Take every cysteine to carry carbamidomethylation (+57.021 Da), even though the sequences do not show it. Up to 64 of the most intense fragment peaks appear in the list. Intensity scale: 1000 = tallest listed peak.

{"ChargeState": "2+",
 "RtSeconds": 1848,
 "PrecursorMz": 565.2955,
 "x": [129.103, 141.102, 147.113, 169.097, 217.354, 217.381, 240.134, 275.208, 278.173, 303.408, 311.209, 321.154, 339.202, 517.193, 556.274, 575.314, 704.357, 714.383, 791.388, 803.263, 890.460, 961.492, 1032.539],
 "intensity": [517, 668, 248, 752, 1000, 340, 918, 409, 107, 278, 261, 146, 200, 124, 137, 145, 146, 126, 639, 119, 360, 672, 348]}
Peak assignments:
147.113: y1 +K
275.208: y2 +K
575.314: y5 +QGD
704.357: y6 +E
791.388: y7 +S
890.460: y8 +V
961.492: y9 +A
1032.539: y10 +A
169.097: b2 +PA
240.134: b3 +A
339.202: b4 +V
129.103: y1-18
141.102: a2
311.209: a4
Ranking:
  PAAVSEQGDKK	99%
Modifications: none | Formula: C47H80N14O18 | Mass error: -0.9 ppm | Share of listed intensity explained: 73% | Bonds covered: 8 of 10 | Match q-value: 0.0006 | Source protein: Sodium/potassium-transporting ATPase subunit alpha-1 (ATP1A1, P05023) | Residues: 12-22 | Protein's organism: Homo sapiens | Measured neutral mass: 1128.576 Da | Residues whose order the peaks leave open: Q7-D9

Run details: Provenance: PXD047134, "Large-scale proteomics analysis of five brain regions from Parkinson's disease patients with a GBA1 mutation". The biological source of the sample is Homo sapiens. Conditions of this sample: material: brain tissue; clinical group: idiopathic Parkinson's disease. The protease here was trypsin. The measurements used Q Exactive HF as the mass spectrometer and HCD for fragmentation.